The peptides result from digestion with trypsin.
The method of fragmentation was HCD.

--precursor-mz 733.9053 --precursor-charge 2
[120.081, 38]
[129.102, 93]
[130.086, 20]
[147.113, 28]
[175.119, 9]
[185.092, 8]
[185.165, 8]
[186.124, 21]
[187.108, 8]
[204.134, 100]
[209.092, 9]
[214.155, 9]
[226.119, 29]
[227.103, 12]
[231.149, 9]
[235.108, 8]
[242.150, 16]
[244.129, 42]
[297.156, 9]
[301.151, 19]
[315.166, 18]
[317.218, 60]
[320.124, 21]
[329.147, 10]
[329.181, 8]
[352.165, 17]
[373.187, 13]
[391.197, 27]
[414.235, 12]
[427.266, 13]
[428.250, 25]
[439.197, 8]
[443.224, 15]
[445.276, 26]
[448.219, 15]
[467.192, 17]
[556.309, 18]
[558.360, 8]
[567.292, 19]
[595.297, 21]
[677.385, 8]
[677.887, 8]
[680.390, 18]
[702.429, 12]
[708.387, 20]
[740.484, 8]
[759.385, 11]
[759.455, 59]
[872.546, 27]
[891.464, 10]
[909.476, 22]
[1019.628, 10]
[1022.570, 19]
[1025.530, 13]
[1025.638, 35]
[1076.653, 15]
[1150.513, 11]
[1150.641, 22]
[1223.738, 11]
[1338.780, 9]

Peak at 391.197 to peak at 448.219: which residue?
Spacing 57.022 -> glycine (G), residue mass 57.021.

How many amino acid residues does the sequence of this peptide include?
Length: 14 residues.

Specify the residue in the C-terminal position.
Residue: lysine (K).

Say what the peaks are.
mz,ion
147.113,y1 +K
204.134,y2 +G
317.218,y3 +I
445.276,y4 +Q
558.360,y5 +L
244.129,b2 +KN[+0.9840]
391.197,b3 +F
448.219,b4 +G
129.102,y1-H2O
130.086,y1-NH3
186.124,y2-H2O
187.108,y2-NH3
427.266,y4-H2O
428.250,y4-NH3
226.119,b2-H2O
227.103,b2-NH3
373.187,b3-H2O
214.155,int. LQ-CO
242.150,int. LQ
315.166,int. IGGS
320.124,int. N[+0.9840]FG
329.181,int. SLQ
352.165,int. FGF
467.192,int. N[+0.9840]FGF
120.081,F immonium

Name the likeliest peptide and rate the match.
KN[+0.9840]FGFIGGSLQIGK
Match confidence: 98%

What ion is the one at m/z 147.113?
m/z 147.113 corresponds to y1, i.e. the last residue (K), charge 1+.

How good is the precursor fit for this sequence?
From the calculated m/z, 733.9037, an error of +2.1 ppm follows.

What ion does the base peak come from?
m/z 204.134 is y2: the last 2 residues (GK), charge 1+.